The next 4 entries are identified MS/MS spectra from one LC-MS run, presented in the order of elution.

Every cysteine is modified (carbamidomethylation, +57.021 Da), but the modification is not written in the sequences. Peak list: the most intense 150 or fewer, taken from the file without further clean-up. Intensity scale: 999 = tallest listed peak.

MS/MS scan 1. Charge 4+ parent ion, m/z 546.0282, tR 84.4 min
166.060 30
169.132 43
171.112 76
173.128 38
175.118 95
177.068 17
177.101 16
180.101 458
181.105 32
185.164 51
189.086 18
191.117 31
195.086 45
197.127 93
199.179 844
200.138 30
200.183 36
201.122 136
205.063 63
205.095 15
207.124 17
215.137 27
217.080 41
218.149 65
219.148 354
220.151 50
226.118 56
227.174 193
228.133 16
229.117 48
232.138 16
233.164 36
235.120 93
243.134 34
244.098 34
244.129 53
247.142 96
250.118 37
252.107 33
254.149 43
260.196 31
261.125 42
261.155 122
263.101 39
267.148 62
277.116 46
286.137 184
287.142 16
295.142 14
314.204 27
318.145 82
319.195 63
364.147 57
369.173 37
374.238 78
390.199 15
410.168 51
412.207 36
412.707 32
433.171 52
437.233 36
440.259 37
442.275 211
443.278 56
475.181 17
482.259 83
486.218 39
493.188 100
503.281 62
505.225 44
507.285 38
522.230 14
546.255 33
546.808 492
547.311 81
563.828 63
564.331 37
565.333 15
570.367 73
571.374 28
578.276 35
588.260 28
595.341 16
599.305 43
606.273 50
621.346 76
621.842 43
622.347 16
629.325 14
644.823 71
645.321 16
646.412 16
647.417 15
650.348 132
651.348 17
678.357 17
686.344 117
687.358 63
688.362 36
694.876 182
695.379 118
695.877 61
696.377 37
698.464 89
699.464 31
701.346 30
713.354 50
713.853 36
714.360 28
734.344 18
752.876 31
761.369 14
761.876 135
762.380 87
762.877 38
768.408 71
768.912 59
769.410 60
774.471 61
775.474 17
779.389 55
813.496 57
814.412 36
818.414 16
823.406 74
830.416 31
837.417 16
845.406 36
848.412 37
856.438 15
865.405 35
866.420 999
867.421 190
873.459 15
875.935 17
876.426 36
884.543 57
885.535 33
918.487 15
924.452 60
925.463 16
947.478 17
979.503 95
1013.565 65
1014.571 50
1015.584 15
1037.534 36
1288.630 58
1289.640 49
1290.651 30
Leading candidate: IM[+15.9949]GLDLPHGGHLTHGFYTAK, probable
Mods: oxidation on M2; Chemical formula: C99H149N27O27S
Peak identities: 201.122 is y2-NH3, 761.876 is y14^2+, 686.344 is y6, 197.127 is b2-CH4SO, 762.380 is y14^2+ iso1, 482.259 is y4, 318.145 is b3, 823.406 is y7, 644.823 is y12^2+, 218.149 is y2, 319.195 is y3, 924.452 is y8, 1288.630 is y12, 713.354 is y13^2+, 1289.640 is y12 iso1, 254.149 is b3-CH4SO, 261.125 is b2, 762.877 is y14^2+ iso2, 1037.534 is y9, 412.207 is y7^2+, 713.853 is y13^2+ iso1, 412.707 is y7^2+ iso1, 752.876 is y14-H2O^2+, 200.138 is y2-H2O, 1290.651 is y12 iso2, 714.360 is y13^2+ iso2, 875.935 is y16^2+, 595.341 is b6-CH4SO, 925.463 is y8 iso1, 645.321 is y12^2+ iso1, 818.414 is y15^2+, 629.325 is y5

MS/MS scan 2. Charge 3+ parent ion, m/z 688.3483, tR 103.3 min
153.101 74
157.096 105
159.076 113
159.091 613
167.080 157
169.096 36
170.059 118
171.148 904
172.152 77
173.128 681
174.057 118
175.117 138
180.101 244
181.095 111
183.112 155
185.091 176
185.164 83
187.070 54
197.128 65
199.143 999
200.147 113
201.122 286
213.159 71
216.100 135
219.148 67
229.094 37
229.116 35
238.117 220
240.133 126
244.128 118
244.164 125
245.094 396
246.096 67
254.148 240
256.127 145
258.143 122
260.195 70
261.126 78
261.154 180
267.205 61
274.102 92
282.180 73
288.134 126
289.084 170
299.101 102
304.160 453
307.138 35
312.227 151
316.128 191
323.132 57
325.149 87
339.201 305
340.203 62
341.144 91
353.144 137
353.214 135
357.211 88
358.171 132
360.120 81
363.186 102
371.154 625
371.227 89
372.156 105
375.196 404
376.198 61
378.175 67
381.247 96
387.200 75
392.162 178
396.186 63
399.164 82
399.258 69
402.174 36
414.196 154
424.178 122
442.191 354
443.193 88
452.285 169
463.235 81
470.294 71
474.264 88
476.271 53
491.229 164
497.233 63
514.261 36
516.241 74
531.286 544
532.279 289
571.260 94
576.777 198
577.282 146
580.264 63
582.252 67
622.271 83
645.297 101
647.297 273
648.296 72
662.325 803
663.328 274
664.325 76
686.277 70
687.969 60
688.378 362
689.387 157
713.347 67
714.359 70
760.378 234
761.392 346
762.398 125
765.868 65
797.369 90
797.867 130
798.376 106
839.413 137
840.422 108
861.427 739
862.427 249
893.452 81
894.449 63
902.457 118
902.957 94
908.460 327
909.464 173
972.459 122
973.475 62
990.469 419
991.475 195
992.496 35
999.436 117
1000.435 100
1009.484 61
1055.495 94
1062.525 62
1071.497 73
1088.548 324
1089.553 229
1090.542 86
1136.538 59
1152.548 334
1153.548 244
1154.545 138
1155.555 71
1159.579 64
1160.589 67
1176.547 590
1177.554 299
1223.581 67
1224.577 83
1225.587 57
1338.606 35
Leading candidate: VVISAPSADAPM[+15.9949]FVMGVNNK, confident
Mods: oxidation on M12; Chemical formula: C90H147N23O28S2
Peak identities: 199.143 is b2, 171.148 is a2, 662.325 is y6, 371.154 is int PSAD, 531.286 is y5, 375.196 is y3, 442.191 is int PSADA, 761.392 is y7, 1152.548 is y10, 908.460 is y8, 1088.548 is y10-CH4SO, 663.328 is y6 iso1, 1153.548 is y10 iso1, 1089.553 is y10-CH4SO iso1, 238.117 is int SAP-H2O, 576.777 is y10^2+, 316.128 is int APM[+15.9949], 261.154 is y2, 392.162 is int PM[+15.9949]F, 909.464 is y8 iso1, 452.285 is b5-H2O, 491.229 is int PM[+15.9949]FV, 312.227 is b3, 577.282 is y10^2+ iso1, 256.127 is int SAP, 1154.545 is y10 iso2, 358.171 is y3-NH3, 797.867 is y15^2+ iso1, 288.134 is int VMG, 762.398 is y7 iso1, 244.128 is y2-NH3, 200.147 is b2 iso1, 798.376 is y15^2+ iso2, 372.156 is int PSAD iso1, 645.297 is y6-NH3, 381.247 is b4-H2O, 1055.495 is y9, 274.102 is int SAD, 797.369 is y15^2+, 371.227 is int VISA, 443.193 is int PSADA iso1, 474.264 is y4, 1224.577 is y11 iso1, 622.271 is int PM[+15.9949]FVM, 172.152 is a2 iso1, 1155.555 is y10 iso3, 470.294 is b5, 399.258 is b4, 1223.581 is y11, 1160.589 is y11-CH4SO iso1, 1159.579 is y11-CH4SO, 973.475 is y19-H2O^2+, 376.198 is y3 iso1, 1225.587 is y11 iso2, 514.261 is y5-NH3, 1338.606 is y12

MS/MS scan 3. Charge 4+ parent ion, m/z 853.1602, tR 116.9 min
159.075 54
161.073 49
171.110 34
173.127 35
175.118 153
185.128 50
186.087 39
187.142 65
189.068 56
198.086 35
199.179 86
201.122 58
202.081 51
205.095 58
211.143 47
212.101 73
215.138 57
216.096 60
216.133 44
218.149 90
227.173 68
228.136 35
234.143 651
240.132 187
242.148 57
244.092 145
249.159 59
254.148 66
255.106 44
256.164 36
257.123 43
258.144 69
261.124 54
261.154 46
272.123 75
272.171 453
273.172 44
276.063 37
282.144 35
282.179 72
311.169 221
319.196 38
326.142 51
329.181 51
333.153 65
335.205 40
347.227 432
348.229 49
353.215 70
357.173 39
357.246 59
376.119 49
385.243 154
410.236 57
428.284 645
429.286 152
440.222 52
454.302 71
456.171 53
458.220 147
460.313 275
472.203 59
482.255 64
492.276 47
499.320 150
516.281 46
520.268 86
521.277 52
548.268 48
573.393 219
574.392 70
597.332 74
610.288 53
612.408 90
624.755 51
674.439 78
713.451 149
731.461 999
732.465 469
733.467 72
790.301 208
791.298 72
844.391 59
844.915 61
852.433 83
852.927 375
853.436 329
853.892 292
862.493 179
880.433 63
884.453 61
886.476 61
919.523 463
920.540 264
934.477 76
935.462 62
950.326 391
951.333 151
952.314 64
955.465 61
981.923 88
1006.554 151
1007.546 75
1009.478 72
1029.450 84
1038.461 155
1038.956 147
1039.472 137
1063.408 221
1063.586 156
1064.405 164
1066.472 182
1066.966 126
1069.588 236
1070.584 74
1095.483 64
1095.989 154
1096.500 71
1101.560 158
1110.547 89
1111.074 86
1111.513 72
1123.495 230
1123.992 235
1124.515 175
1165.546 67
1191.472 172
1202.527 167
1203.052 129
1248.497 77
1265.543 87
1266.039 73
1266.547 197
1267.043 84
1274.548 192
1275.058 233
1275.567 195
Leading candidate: KEAESCDCLQGFQISHSLGGGTGAGMGTLLISK, probable
Mods: only the fixed ones; Chemical formula: C142H233N41O50S3
Peak identities: 731.461 is y7, 234.143 is y2, 732.465 is y7 iso1, 919.523 is y9, 347.227 is y3, 460.313 is y4, 1275.058 is b25^2+ iso1, 311.169 is b3-H2O, 573.393 is y5, 1266.547 is b25-H2O^2+ iso2, 1275.567 is b25^2+ iso2, 1274.548 is b25^2+, 240.132 is b2-H2O, 862.493 is y8, 385.243 is int GTLL, 713.451 is y7-H2O, 458.220 is b4, 1265.543 is b25-H2O^2+, 1267.043 is b25-H2O^2+ iso3, 674.439 is y6, 1266.039 is b25-H2O^2+ iso1, 733.467 is y7 iso2, 574.392 is y5 iso1, 258.144 is b2, 333.153 is int QGF, 216.096 is int GGT, 329.181 is b3, 348.229 is y3 iso1, 216.133 is y2-H2O, 186.087 is int GAG, 198.086 is int GGT-H2O

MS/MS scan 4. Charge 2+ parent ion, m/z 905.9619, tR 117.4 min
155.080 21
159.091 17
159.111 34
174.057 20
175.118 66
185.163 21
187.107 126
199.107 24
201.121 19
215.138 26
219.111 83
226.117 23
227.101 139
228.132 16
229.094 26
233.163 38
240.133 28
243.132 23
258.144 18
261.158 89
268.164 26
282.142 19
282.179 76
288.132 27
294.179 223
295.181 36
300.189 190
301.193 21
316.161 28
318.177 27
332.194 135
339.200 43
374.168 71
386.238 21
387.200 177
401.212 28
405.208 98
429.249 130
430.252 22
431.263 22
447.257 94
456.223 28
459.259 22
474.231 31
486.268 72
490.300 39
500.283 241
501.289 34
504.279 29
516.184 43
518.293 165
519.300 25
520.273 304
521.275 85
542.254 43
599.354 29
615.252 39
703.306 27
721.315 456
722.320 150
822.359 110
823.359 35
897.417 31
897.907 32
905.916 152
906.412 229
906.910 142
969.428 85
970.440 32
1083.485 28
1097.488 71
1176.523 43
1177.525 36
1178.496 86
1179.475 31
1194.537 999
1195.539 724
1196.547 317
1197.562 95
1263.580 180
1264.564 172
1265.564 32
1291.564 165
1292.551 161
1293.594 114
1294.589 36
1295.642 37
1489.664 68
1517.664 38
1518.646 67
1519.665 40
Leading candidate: SVLFAVPGAFTPTCSEK, probable
Mods: only the fixed ones; Chemical formula: C82H127N19O25S
Peak identities: 1194.537 is y11, 1195.539 is y11 iso1, 721.315 is y6, 1196.547 is y11 iso2, 500.283 is b5-H2O, 300.189 is b3, 518.293 is b5, 722.320 is y6 iso1, 332.194 is int LFA, 429.249 is b4-H2O, 187.107 is b2, 1293.594 is y12, 822.359 is y7, 447.257 is b4, 261.158 is int LF, 969.428 is y8, 219.111 is int FA, 282.179 is b3-H2O, 1097.488 is y10, 1176.523 is y11-H2O, 490.300 is a5, 233.163 is int LF-CO, 1294.589 is y12 iso1, 1177.525 is y11-H2O iso1, 823.359 is y7 iso1, 501.289 is b5-H2O iso1, 159.111 is a2, 970.440 is y8 iso1, 474.231 is int PGAFT, 599.354 is b6-H2O, 703.306 is y6-H2O, 318.177 is int FAV, 268.164 is int AVP, 519.300 is b5 iso1, 199.107 is int TP, 226.117 is int PGA, 430.252 is b4-H2O iso1, 431.263 is int VLFA, 155.080 is int PG, 301.193 is b3 iso1, 258.144 is y2-H2O

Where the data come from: Digestion was done with trypsin. Recorded on Q Exactive.